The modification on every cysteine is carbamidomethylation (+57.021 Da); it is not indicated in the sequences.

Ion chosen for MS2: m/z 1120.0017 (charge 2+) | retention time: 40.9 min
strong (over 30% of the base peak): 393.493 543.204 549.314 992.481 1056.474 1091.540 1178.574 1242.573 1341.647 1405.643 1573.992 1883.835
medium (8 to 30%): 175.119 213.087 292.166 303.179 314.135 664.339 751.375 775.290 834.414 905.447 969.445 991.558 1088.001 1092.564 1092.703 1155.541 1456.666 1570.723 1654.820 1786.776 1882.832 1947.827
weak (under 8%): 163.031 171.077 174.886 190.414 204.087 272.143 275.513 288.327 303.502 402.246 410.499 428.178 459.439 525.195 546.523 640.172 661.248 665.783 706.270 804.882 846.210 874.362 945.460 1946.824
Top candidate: YKPDTNDYSVSAM(ox)SDFVQR
Posterior probability: 0.99
PTMs: oxidation on M13
Theoretical neutral mass: 2237.9899 Da
Bonds covered: 12 of 18
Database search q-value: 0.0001
Observed mass: 2237.989 Da
Fragment assignments:
y9-CH4SO+ 992.481
y9+ 1056.474
y17-CH4SO+ 1883.835
y11-CH4SO+ 1178.574
y11+ 1242.573
int PDTND 543.204
y4+ 549.314
y12-CH4SO+ 1341.647
y12+ 1405.643
y17+ 1947.827
y13-CH4SO+ 1456.666
y10+ 1155.541
int PDT 314.135
y1+ 175.119
y6+ 751.375
y8-CH4SO+ 905.447
y7-CH4SO+ 834.414
y8+ 969.445
y16-CH4SO+ 1786.776
y5+ 664.339
b2+ 292.166
parent-CH4SO++ 1088.001
y2+ 303.179
int PDTNDY 706.270
int PDTN 428.178
y3+ 402.246

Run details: Material from Schistosoma mansoni was analysed. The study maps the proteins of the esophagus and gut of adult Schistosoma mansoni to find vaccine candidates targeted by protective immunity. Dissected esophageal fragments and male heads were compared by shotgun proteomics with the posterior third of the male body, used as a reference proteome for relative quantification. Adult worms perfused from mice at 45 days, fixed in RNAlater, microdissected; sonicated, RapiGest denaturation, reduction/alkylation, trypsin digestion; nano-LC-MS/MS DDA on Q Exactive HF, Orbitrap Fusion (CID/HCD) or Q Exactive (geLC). Recorded for this sample: material: esophageal fragment; time: adult, 45 days after mouse infection. Protein cleavage by trypsin.